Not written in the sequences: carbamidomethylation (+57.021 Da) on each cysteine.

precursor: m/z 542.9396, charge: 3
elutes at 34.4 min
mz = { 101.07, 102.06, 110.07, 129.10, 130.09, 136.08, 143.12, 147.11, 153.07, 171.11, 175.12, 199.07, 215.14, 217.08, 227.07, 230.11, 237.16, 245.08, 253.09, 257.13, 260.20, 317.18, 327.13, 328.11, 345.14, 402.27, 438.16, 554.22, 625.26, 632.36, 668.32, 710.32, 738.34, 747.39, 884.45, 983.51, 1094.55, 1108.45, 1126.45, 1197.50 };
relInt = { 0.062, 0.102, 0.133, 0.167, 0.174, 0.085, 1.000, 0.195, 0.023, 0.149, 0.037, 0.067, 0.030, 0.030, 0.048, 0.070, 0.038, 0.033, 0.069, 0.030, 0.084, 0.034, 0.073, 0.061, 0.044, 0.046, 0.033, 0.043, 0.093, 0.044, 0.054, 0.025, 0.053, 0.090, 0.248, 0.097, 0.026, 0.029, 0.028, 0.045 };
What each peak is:
y(1) +K: 147.11
y(2) +I: 260.20
y(4) +AA: 402.27
y(6) +TE: 632.36
y(7) +D: 747.39
y(8) +H: 884.45
y(9) +V: 983.51
b(2) +GL: 171.11
y(1)-H2O: 129.10
y(1)-NH3: 130.09
y(10)-NH3: 1094.55
a(2): 143.12
int. DT-H2O: 199.07
int. DT: 217.08
int. ED-H2O: 227.07
int. TQ: 230.11
int. ED: 245.08
int. HD: 253.09
int. DTQ-H2O: 327.13
int. DTQ: 345.14
immonium Q: 101.07
immonium E: 102.06
immonium H: 110.07
Putative peptide: GLEDTQVHDTEAAIK [99%]
Mods: none | Elemental formula: C68H111N19O27 | Calculated monoisotopic mass: 1625.7897 Da | Precursor mass error: +4.5 ppm | Intensity explained: 80% | Cleavages seen: 8 of 14 | Measured neutral mass: 1625.797 Da | Residues the ladder does not order: G1-L2, E3-Q6, T10-E11

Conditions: The sample: material: cell pellet. The digest was prepared with trypsin. Spectrometer: Q Exactive.